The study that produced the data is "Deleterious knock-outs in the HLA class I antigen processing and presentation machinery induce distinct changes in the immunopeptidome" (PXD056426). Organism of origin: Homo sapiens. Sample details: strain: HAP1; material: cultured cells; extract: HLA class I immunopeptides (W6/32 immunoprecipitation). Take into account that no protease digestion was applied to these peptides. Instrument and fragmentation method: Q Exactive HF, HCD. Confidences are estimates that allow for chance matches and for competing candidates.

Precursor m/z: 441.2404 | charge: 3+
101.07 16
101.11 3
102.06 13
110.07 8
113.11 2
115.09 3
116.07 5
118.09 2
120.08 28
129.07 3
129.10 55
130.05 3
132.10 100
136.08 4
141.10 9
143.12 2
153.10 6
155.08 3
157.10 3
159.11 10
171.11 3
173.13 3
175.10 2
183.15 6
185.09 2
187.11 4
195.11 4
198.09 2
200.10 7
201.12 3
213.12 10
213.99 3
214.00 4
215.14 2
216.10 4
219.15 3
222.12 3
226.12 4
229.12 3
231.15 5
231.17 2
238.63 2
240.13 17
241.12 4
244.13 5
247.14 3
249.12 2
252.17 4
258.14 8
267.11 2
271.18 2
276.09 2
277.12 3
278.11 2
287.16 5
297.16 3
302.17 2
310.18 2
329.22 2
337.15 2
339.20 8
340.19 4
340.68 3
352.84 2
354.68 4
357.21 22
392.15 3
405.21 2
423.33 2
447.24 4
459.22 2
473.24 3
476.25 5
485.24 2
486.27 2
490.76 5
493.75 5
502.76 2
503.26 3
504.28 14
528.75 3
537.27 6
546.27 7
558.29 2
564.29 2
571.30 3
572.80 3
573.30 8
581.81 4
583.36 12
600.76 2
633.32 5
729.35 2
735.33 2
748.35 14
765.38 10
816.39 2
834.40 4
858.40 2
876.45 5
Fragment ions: immonium Q at 101.07, a1 at 101.11, immonium E at 102.06, immonium F at 120.08, y1 at 132.10, internal SV-CO at 159.11, internal SV at 187.11, internal QS-H2O at 198.09, internal EV-CO at 201.12, internal QS at 216.10, internal VF-CO at 219.15, internal EV at 229.12, y2 at 231.17, b2-H2O at 240.13, b2-NH3 at 241.12, b4-NH3++ at 244.13, internal VF at 247.14, internal FE-CO at 249.12, b2 at 258.14, internal FE at 277.12, a3 at 329.22, b3-H2O at 339.20, b3-NH3 at 340.19, b3 at 357.21, internal FED at 392.15, internal DKQS at 459.22, b4-H2O at 486.27, b8-H2O++ at 493.75, b8++ at 502.76, b8++ isotope at 503.26, b4 at 504.28, b9-H2O++ at 537.27, b9++ at 546.27, b5 at 633.32, b6 at 748.35, b7 at 876.45
Rank 1: KEVFEDKQSVL
Confidence: 99%
Chemical formula: C59H96N14O20 | Explained intensity: 53% | Protein: E3 ubiquitin-protein ligase RNF103 (RNF103, O00237) | Residues: 551-561 | Precursor neutral mass: 1320.699 Da